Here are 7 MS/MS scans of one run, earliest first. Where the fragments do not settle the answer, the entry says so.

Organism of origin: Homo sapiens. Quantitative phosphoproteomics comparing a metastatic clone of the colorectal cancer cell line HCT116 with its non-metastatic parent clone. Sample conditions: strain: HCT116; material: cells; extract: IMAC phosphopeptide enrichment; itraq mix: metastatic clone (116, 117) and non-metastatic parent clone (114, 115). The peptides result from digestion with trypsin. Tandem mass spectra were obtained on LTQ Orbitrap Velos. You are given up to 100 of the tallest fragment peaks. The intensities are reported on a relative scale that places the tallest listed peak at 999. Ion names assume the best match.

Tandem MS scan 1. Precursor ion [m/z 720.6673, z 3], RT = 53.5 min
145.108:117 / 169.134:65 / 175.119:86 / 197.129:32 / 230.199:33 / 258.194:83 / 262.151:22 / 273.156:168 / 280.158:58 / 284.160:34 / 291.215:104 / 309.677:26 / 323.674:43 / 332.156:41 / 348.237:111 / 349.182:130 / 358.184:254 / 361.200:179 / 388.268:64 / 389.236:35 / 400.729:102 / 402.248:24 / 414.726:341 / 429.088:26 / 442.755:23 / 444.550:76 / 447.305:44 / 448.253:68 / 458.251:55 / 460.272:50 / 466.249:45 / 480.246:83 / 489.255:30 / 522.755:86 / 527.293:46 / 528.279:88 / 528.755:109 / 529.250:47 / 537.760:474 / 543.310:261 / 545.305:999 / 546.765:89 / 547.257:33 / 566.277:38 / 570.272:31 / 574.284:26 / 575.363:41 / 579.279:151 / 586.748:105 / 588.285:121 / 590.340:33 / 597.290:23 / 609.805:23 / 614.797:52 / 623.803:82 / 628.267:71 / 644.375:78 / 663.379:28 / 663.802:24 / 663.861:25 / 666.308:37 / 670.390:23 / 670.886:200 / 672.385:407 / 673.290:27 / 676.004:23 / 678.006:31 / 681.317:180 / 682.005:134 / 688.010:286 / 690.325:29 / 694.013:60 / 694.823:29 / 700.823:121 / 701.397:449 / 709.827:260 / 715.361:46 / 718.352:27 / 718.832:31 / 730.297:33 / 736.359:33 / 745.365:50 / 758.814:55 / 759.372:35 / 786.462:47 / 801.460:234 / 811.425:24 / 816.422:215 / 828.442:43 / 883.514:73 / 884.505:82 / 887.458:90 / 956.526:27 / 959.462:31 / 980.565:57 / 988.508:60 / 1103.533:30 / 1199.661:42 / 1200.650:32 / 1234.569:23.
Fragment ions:
tag ion	145.108
int VP-CO	169.134
y1	175.119
int VP	197.129
y2	262.151
y5²⁺	273.156
b4²⁺	280.158
int PVS	284.160
b5²⁺	323.674
y3-NH3	332.156
y3	349.182
b6-H3PO4²⁺	358.184
b7-H3PO4²⁺	414.726
y4	448.253
b8-H3PO4²⁺	480.246
y5-H2O	527.293
y5-NH3	528.279
b9-H3PO4²⁺	537.760
y5	545.305
b9²⁺	586.748
b10-H3PO4²⁺	588.285
b11-H3PO4²⁺	623.803
b10-H2O²⁺	628.267
y6	644.375
b12-H3PO4²⁺	681.317
precursor-H3PO4³⁺	688.010
y7	701.397
b13-H3PO4²⁺	709.827
b6-H3PO4	715.361
b13²⁺	758.814
y8	816.422
b7-H3PO4	828.442
y9	887.458
y10	988.508
y11	1103.533
y12	1234.569
Best match: [iTRAQ4plex]-GSNRSS[Phospho]LMDTADGVPVSSR (confidence 0.85); [iTRAQ4plex]-GSNRS[Phospho]SLMDTADGVPVSSR (confidence 0.10)
The doubt is over which residue is modified.
Monoisotopic mass: 2158.9800 Da
Bond coverage: 14 of 18
Source protein: Disco-interacting protein 2 homolog B (DIP2B, Q9P265)
Position in protein: 254-272

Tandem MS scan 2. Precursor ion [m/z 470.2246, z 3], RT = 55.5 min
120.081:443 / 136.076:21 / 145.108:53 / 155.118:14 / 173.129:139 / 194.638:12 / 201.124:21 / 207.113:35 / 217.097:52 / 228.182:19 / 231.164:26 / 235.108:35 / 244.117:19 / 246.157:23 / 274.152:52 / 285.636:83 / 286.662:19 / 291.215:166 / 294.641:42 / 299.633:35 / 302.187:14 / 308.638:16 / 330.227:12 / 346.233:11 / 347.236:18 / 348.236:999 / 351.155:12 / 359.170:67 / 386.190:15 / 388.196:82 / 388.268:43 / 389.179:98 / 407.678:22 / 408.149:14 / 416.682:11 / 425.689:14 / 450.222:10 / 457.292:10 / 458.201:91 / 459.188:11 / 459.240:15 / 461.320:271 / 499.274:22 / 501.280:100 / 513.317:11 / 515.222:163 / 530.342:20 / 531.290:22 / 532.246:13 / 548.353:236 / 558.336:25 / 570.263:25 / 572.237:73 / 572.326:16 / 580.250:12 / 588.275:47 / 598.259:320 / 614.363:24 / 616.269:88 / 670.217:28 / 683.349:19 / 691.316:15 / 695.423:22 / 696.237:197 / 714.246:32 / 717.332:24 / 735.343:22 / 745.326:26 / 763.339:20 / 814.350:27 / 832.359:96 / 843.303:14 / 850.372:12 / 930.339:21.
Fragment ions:
Imm-F	120.081
tag ion	145.108
int SL-CO	173.129
int SL	201.124
int FS-CO	207.113
int FS-H2O	217.097
y3²⁺	231.164
int FS	235.108
a1	246.157
b1	274.152
y1	291.215
y2-H2O	330.227
y2	348.236
b2	389.179
b3-H3PO4	458.201
y3	461.320
b4-H3PO4	515.222
y4-H2O	530.342
y4	548.353
b5-H3PO4	616.269
y5	695.423
b5-H2O	696.237
b5	714.246
b6-H3PO4	763.339
b6-H2O	843.303
b7-H3PO4	850.372
b7-H2O	930.339
Best match: [iTRAQ4plex]-EDS[Phospho]GTFSLGK[iTRAQ4plex] (confidence 0.98)
Monoisotopic mass: 1407.6527 Da
Bond coverage: 7 of 9
Source protein: Interferon-inducible double-stranded RNA-dependent protein kinase activator A (PRKRA, O75569)
Position in protein: 16-25

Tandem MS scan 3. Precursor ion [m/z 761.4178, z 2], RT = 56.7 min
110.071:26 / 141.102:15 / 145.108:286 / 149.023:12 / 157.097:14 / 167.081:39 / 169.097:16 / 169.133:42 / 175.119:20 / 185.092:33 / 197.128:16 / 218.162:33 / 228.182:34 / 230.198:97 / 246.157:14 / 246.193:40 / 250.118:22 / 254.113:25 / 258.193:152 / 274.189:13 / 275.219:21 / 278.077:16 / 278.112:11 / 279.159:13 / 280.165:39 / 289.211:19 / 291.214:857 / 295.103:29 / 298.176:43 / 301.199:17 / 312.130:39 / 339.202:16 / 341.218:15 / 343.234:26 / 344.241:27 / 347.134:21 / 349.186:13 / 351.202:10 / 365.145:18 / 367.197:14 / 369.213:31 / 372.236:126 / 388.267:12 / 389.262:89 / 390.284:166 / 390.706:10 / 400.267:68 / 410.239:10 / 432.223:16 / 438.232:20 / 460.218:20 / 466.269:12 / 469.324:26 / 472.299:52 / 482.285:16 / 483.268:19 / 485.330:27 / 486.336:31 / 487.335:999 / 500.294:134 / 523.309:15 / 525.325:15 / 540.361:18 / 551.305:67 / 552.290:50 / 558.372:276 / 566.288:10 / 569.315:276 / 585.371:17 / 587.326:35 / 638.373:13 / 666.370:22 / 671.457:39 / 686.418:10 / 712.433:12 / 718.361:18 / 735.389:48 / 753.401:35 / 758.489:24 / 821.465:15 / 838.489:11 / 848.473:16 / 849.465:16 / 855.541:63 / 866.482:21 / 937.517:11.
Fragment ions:
int AP-CO	141.102
tag ion	145.108
int PS-CO	157.097
int PS-H2O	167.081
int AP	169.097
int PV-CO	169.133
int PS	185.092
int PV	197.128
a1	230.198
b1	258.193
y1-NH3	274.189
int PSL-H2O	280.165
y1	291.214
int PSL	298.176
a2	344.241
int PSLA	369.213
b2	372.236
y2	390.284
int PSLAP	466.269
y3-H2O	469.324
a3	472.299
b3-H2O	482.285
b3-NH3	483.268
y3	487.335
b3	500.294
y4-H2O	540.361
y4	558.372
b4-H3PO4	569.315
b5-H3PO4	666.370
y5	671.457
precursor-H3PO4²⁺	712.433
b6-H3PO4	753.401
y6	758.489
y7	855.541
b7-H3PO4	866.482
b8-H3PO4	937.517
Best match: [iTRAQ4plex]-LNQS[Phospho]PSLAPVK[iTRAQ4plex] (confidence 0.99)
Monoisotopic mass: 1520.8207 Da
Bond coverage: 10 of 10
Source protein: Activity-dependent neuroprotector homeobox protein (ADNP, Q9H2P0)
Position in protein: 706-716

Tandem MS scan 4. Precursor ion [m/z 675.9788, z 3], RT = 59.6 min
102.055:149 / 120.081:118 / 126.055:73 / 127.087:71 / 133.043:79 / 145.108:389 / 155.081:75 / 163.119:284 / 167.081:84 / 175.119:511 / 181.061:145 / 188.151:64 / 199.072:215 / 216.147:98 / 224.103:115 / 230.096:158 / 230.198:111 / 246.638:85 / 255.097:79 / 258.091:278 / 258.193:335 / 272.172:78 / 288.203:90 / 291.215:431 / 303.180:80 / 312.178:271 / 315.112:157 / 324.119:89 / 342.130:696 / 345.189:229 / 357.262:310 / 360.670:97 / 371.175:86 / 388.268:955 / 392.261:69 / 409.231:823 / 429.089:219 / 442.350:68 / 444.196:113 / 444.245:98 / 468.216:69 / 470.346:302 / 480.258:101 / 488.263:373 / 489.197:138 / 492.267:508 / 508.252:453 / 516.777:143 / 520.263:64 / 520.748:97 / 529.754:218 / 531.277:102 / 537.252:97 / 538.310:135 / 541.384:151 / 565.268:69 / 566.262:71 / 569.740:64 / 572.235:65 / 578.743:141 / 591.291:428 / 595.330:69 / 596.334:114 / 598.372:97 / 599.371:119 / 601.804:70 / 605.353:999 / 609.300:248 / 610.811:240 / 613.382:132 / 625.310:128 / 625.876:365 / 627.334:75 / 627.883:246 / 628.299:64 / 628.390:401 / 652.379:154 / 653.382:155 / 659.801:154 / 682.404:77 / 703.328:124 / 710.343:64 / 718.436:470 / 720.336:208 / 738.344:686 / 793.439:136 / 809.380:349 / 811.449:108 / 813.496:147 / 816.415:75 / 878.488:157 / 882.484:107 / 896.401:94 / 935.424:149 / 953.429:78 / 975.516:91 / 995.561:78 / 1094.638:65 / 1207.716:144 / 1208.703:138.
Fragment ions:
Imm-E	102.055
int GP-CO	127.087
Imm-C(cam)	133.043
tag ion	145.108
int GP	155.081
y1	175.119
a1	188.151
b1	216.147
int PC[Carbamidomethyl]-CO	230.096
y4-H3PO4²⁺	246.638
int PC[Carbamidomethyl]	258.091
y5-H3PO4²⁺	303.180
y2	312.178
int GPC[Carbamidomethyl]	315.112
b2	345.189
int PC[Carbamidomethyl]I	371.175
y3	409.231
a3	480.258
y8-H3PO4²⁺	488.263
y4-H3PO4	492.267
b3	508.252
y9-H3PO4²⁺	516.777
y8²⁺	537.252
y4-H2O	572.235
b4-H2O	591.291
y5-H3PO4	605.353
b4	609.300
y5	703.328
a5	710.343
y6-H3PO4	718.436
b5-H2O	720.336
b5	738.344
b6	809.380
y6	816.415
b8-H2O	935.424
b8	953.429
y8-H3PO4	975.516
Best match: [iTRAQ4plex]-AEYTEASGPC[Carbamidomethyl]ILT[Phospho]PHR (confidence 0.99)
Monoisotopic mass: 2024.9149 Da
Bond coverage: 12 of 15
Source protein: 2-aminoethanethiol dioxygenase (ADO, Q96SZ5)
Position in protein: 174-189

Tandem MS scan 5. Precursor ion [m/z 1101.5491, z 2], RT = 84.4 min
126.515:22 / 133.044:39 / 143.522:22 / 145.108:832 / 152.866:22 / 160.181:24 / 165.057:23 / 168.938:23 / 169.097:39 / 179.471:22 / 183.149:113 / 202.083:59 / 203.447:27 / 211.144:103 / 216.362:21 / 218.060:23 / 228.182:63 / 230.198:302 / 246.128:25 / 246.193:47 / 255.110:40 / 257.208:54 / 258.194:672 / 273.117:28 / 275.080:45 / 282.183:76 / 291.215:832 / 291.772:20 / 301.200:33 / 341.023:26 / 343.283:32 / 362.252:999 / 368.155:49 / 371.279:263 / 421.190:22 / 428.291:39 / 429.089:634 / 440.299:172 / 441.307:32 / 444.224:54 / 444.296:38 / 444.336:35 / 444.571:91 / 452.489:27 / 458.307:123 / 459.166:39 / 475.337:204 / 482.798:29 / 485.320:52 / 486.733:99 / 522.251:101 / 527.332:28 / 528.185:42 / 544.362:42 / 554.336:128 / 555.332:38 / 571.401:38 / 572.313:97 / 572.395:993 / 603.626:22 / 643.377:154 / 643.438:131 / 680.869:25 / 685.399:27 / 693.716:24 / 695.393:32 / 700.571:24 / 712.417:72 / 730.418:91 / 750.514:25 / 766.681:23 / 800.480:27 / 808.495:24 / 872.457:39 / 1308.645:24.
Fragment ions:
Imm-C(cam)	133.044
tag ion	145.108
int AP	169.097
int PL-CO	183.149
int SN	202.083
int PL	211.144
a1	230.198
int SNA-H2O	255.110
b1	258.194
int SNA	273.117
int NC[Carbamidomethyl]	275.080
int LAP	282.183
y1	291.215
a2	343.283
y2	362.252
b2	371.279
int SC[Carbamidomethyl]T[Phospho]	429.089
b3-H2O	440.299
b3-H2O+i	441.307
b3	458.307
y3	475.337
b4-H2O	554.336
b4-NH3	555.332
y4	572.395
b5	643.377
y5	643.438
b6-H2O	712.417
b6	730.418
b7-H2O	872.457
Best match: [iTRAQ4plex]-IISNASC[Carbamidomethyl]T[Phospho]TNC[Carbamidomethyl]LAPLAK[iTRAQ4plex] (confidence 0.55); [iTRAQ4plex]-IISNASC[Carbamidomethyl]TT[Phospho]NC[Carbamidomethyl]LAPLAK[iTRAQ4plex] (confidence 0.35); [iTRAQ4plex]-IISNAS[Phospho]C[Carbamidomethyl]TTNC[Carbamidomethyl]LAPLAK[iTRAQ4plex] (confidence 0.10)
The doubt is over which residue is modified.
Source protein: Glyceraldehyde-3-phosphate dehydrogenase (GAPDH, P04406)
Position in protein: 146-162

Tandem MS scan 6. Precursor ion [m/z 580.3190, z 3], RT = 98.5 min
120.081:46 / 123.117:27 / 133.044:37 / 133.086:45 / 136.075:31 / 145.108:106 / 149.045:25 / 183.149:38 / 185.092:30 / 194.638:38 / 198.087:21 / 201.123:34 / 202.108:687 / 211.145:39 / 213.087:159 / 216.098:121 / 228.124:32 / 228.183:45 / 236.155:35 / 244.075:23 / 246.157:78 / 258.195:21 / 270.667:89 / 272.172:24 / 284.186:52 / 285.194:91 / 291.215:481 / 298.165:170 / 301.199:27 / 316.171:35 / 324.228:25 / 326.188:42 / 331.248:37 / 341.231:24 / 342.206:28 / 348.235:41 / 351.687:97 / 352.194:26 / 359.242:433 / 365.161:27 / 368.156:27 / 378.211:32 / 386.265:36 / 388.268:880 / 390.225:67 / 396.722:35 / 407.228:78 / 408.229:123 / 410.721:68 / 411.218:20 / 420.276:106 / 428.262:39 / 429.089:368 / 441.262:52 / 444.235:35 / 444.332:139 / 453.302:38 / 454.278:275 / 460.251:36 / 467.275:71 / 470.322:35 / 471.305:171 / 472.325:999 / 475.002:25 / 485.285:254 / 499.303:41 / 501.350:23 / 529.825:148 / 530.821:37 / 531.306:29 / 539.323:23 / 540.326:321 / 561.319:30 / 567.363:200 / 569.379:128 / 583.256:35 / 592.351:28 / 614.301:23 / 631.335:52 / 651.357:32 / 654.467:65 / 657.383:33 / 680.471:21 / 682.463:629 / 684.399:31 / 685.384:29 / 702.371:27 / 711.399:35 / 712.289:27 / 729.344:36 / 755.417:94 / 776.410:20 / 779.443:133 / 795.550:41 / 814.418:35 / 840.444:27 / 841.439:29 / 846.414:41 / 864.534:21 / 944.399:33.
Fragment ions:
Imm-C(cam)	133.044
tag ion	145.108
int IP-CO	183.149
y2²⁺	194.638
int SQ-H2O	198.087
int IS	201.123
int IP	211.145
int SQ	216.098
y3-H3PO4²⁺	236.155
b1	246.157
y1	291.215
y4-H3PO4²⁺	316.171
int IIP	324.228
a2	331.248
b2-H2O	341.231
b2	359.242
y4²⁺	365.161
y2	388.268
a3	444.332
y3-H3PO4	471.305
b3	472.325
int PLISQ	539.323
b4	569.379
y4-H3PO4	631.335
a5	654.467
b5	682.463
y4-NH3	712.289
b6	795.550
y6	944.399
Best match: [iTRAQ4plex]-TIIPLISQC[Carbamidomethyl]T[Phospho]PK[iTRAQ4plex] (confidence 0.99)
Monoisotopic mass: 1737.9344 Da
Bond coverage: 9 of 11
Source protein: Malate dehydrogenase, mitochondrial (MDH2, P40926)
Position in protein: 204-215

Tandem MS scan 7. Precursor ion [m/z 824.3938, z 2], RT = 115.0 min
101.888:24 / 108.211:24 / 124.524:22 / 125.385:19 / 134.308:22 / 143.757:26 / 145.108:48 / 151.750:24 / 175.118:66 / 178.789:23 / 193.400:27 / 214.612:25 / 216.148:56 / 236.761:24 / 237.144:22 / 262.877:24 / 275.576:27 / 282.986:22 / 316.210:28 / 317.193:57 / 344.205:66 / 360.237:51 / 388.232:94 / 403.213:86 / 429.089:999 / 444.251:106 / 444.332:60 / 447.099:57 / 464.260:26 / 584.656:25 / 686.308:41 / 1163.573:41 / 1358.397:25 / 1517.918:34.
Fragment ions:
tag ion	145.108
y1	175.118
b1	216.148
b2	317.193
a3	360.237
b3	388.232
y3	403.213
Best match: [iTRAQ4plex]-ATAPQTQHVS[Phospho]PMR (confidence 0.75); [iTRAQ4plex]-ATAPQT[Phospho]QHVSPMR (confidence 0.15)
The doubt is over which residue is modified.
Source protein: Elongation factor 1-delta (EEF1D, P29692)
Position in protein: 124-136